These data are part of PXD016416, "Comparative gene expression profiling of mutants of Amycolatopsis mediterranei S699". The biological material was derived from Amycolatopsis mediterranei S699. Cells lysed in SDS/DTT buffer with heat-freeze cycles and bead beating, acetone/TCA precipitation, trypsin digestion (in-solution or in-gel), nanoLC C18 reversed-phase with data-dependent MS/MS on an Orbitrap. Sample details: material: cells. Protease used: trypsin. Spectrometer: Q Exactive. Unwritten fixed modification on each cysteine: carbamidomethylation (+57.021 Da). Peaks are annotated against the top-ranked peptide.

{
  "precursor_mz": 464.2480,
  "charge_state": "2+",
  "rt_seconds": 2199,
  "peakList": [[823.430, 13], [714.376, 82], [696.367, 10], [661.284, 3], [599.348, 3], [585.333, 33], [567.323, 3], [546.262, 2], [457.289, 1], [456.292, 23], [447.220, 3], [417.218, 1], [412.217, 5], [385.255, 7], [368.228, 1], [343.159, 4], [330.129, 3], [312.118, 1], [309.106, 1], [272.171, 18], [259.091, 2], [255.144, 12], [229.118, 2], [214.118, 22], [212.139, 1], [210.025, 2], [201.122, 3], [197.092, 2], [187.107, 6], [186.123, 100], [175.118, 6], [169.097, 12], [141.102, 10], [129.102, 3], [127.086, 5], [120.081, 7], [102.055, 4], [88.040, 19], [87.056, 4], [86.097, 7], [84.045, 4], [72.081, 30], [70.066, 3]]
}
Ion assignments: y1 175.118; y2 272.171; y3 385.255; y4 456.292; y5 585.333; y6 714.376; b2 214.118; b3 343.159; y2-NH3 255.144; y3-NH3 368.228; y5-H2O 567.323; y6-H2O 696.367; b2-NH3 197.092; a1 87.056; a2 186.123; internal VE-CO 201.122; internal VE 229.118; internal EE 259.091; internal EEA-H2O 312.118; internal EEA 330.129; immonium P 70.066; immonium V 72.081; immonium E-H2O 84.045; immonium L/I 86.097; immonium E 102.055
Top hit: NVEEALPR
ID confidence: confident
Error: -0.8 ppm | Intensity explained: 80% | Cleavages seen: 6 of 7 | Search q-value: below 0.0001 | Organism: Amycolatopsis mediterranei | Precursor neutral mass: 926.481 Da | Stretches of unproven order: N1-V2